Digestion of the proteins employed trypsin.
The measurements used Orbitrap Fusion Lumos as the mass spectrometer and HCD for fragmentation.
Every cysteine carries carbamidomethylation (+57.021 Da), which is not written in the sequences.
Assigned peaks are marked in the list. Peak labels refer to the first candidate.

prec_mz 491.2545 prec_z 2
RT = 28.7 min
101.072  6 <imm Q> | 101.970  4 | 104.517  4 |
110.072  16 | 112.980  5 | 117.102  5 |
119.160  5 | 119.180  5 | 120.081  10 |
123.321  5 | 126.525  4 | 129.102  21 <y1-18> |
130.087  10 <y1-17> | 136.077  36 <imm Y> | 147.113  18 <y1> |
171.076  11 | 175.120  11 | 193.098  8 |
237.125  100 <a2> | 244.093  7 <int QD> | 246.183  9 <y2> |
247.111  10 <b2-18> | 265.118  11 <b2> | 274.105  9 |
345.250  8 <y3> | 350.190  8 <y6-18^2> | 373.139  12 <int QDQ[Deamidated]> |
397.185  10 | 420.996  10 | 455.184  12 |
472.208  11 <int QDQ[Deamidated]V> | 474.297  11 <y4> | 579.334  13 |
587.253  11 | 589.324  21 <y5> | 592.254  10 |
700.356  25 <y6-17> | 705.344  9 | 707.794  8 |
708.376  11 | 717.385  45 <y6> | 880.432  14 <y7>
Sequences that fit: {"TYQDQ[Deamidated]VVK": "very high, 99%"}
Elemental formula: C43H68N10O16; Precursor mass error: +13.2 ppm; Bonds covered: 7 of 7; Stretches of unproven order: none